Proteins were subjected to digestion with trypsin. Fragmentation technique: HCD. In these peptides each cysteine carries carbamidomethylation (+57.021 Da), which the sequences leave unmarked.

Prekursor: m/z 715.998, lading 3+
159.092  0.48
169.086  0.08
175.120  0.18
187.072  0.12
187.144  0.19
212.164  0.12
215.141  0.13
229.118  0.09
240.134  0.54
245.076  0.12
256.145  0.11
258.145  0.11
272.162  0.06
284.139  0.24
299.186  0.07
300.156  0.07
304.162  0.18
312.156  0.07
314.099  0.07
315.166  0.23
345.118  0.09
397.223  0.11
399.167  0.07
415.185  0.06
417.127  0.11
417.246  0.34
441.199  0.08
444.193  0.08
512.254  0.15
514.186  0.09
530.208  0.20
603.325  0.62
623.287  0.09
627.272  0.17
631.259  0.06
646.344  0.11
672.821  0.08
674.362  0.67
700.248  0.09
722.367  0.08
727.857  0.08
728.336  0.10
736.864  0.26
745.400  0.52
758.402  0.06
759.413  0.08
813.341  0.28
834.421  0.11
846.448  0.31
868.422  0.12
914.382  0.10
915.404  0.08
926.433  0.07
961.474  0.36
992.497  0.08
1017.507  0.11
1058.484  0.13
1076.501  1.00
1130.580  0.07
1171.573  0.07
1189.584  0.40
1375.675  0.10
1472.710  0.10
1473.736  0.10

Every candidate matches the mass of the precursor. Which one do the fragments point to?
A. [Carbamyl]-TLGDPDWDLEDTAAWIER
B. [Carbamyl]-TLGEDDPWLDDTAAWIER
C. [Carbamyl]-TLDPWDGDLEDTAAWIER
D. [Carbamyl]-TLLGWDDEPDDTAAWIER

B, that is, [Carbamyl]-TLGEDDPWLDDTAAWIER. Matched b and y ions per candidate: 10 for A, 15 for B, 10 for C and 10 for D.

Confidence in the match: 99%
Marked peaks: immonium W 159.092, y1 175.120, internal GE 187.072, internal LD 229.118, b2-H2O 240.134, internal ED 245.076, internal PW-CO 256.145, b2 258.145, internal PW 284.139, internal LGE 300.156, y2 304.162, b3 315.166, internal PWL 397.223, internal DPW 399.167, internal LGED 415.185, internal GEDD 417.127, y3 417.246, internal DPWL 512.254, y4 603.325, y5 674.362, y12-H2O++ 727.857, y12++ 736.864, y6 745.400, y7 846.448, y8 961.474, y9-H2O 1058.484, y9 1076.501, y10-H2O 1171.573, y10 1189.584, y11 1375.675, y12 1472.710